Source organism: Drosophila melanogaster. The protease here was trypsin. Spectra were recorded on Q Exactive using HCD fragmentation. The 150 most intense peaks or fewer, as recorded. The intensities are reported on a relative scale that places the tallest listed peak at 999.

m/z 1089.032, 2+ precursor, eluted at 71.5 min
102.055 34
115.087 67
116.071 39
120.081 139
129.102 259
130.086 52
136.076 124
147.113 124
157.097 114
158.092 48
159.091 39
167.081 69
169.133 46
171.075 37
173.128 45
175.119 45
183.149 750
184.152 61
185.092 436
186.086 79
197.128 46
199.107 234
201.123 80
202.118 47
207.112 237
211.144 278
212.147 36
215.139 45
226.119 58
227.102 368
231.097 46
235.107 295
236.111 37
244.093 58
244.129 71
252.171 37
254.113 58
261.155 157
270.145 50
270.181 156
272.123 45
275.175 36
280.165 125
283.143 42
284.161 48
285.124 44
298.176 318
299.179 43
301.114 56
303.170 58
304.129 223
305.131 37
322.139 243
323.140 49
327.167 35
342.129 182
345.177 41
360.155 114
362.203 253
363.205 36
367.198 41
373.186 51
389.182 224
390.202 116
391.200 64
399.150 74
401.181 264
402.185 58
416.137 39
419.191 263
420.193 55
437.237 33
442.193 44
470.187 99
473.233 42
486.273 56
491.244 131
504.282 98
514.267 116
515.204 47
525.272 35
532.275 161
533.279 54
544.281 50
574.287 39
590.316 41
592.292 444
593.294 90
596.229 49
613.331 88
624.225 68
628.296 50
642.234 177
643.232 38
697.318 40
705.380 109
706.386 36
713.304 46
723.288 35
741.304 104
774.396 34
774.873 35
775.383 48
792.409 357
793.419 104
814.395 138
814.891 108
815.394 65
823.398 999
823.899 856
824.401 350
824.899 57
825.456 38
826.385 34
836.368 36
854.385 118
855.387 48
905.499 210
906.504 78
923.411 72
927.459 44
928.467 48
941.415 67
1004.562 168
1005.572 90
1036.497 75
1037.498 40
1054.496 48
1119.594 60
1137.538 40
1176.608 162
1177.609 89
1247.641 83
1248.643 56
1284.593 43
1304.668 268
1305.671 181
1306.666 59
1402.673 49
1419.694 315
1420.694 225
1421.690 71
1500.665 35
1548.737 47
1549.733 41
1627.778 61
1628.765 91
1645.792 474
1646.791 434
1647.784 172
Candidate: SFSPIPEN[+0.9840]GAGDVLSITETNK - very high, 99%
Formula: C94H149N23O36; Calculated mass: 2176.0536 Da; Explained intensity: 81%; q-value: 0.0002; Protein: LD23187p (Dmel\CG6686, Q95TU2); Position in protein: 266-286; Neutral mass: 2176.049 Da; Order not shown by the fragments: S1-F2
Fragment ions: 147.113 (y1) | 261.155 (y2) | 362.203 (y3) | 491.244 (y4) | 592.292 (y5) | 705.380 (y6) | 792.409 (y7) | 905.499 (y8) | 1004.562 (y9) | 1119.594 (y10) | 1176.608 (y11) | 1247.641 (y12) | 1304.668 (y13) | 1419.694 (y14) | 1548.737 (y15) | 774.873 (y15^2+) | 1645.792 (y16) | 823.398 (y16^2+) | 928.467 (y18^2+) | 235.107 (b2) | 322.139 (b3) | 419.191 (b4) | 532.275 (b5) | 129.102 (y1-18) | 130.086 (y1-17) | 244.129 (y2-17) | 345.177 (y3-17) | 473.233 (y4-18) | 574.287 (y5-18) | 774.396 (y7-18) | 775.383 (y7-17) | 1402.673 (y14-17) | 1627.778 (y16-18) | 1628.765 (y16-17) | 814.395 (y16-18^2+) | 304.129 (b3-18) | 401.181 (b4-18) | 514.267 (b5-18) | 207.112 (a2) | 391.200 (a4) | 504.282 (a5) | 157.097 (int SP-28) | 167.081 (int SP-18) | 173.128 (int LS-28) | 183.149 (int PI-28) | 185.092 (int SP) | 186.086 (int GAG) | 197.128 (int IT-18) | 199.107 (int PE-28) | 201.123 (int LS) | 211.144 (int PI) | 215.139 (int IT) | 227.102 (int PE) | 231.097 (int TE) | 244.093 (int N[+0.9840]GA) | 272.123 (int GDV) | 280.165 (int SPI-18) | 298.176 (int SPI) | 301.114 (int N[+0.9840]GAG) | 342.129 (int PEN[+0.9840]) | 399.150 (int PEN[+0.9840]G) | 437.237 (int PIPE) | 470.187 (int PEN[+0.9840]GA) | 102.055 (Imm-E) | 120.081 (Imm-F) | 184.152 (int PI-28 iso1) | 212.147 (int PI iso1) | 236.111 (b2 iso1) | 299.179 (int SPI iso1) | 305.131 (b3-18 iso1) | 323.140 (b3 iso1) | 363.205 (y3 iso1) | 402.185 (b4-18 iso1) | 420.193 (b4 iso1) | 533.279 (b5 iso1) | 593.294 (y5 iso1) | 706.386 (y6 iso1) | 814.891 (y16-18^2+ iso1) | 815.394 (y16-18^2+ iso2) | 823.899 (y16^2+ iso1) | 824.401 (y16^2+ iso2) | 824.899 (y16^2+ iso3) | 906.504 (y8 iso1) | 1005.572 (y9 iso1) | 1177.609 (y11 iso1) | 1248.643 (y12 iso1) | 1305.671 (y13 iso1) | 1306.666 (y13 iso2) | 1420.694 (y14 iso1) | 1421.690 (y14 iso2) | 1549.733 (y15 iso1) | 1646.791 (y16 iso1) | 1647.784 (y16 iso2)